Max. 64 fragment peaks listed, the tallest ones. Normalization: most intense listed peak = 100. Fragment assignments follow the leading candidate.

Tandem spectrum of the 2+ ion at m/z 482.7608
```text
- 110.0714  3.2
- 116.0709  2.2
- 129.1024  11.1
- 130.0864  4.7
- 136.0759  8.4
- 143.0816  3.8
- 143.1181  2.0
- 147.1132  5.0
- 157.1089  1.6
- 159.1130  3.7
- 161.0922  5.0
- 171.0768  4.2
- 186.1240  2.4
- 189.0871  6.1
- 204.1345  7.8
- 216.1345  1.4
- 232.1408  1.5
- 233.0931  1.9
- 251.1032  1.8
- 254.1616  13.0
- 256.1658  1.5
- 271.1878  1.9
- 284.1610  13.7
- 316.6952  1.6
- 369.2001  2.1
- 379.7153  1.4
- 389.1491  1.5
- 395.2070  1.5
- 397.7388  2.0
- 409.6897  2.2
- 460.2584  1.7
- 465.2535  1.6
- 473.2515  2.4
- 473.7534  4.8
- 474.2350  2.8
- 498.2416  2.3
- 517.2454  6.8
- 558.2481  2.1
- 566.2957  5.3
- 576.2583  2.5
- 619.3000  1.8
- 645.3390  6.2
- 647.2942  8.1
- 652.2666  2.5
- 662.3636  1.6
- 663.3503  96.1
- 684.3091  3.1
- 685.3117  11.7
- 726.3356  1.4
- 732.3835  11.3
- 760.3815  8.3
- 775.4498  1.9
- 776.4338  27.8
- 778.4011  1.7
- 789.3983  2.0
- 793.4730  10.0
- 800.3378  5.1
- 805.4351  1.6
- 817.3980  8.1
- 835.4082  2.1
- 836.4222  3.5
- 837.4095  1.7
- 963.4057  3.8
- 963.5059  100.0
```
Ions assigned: y1-H2O = 129.10, y1-NH3 = 130.09, y1 = 147.11, a2 = 161.09, b2-H2O = 171.08, b2 = 189.09, b3-H2O = 284.16, y7-H2O++ = 379.72, internal PTCS = 389.15, y4 = 465.25, prec-H2O++ = 473.75, internal PTCSK = 517.25, y5 = 566.30, y6-H2O = 645.34, y6 = 663.35, y7 = 776.43
Call: STLPTCSKK (99%)
Formula: C40H73N11O14S | Explained intensity: 43% | Backbone bonds with an ion: 5 of 8 | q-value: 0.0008 | Species: Homo sapiens | Precursor neutral mass: 963.507 Da | Order not shown by the fragments: S1-T2, C6-K8
Likely co-fragmented peptide: RSMNSALGK (2+), giving y2 = 204.13, b5 = 576.26, b6 = 647.29, b7 = 760.38, b8 = 817.40

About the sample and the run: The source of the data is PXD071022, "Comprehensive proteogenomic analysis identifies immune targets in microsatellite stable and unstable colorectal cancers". The sample was sourced from Homo sapiens. There was no protease digestion in this experiment. Spectra from Orbitrap Ascend.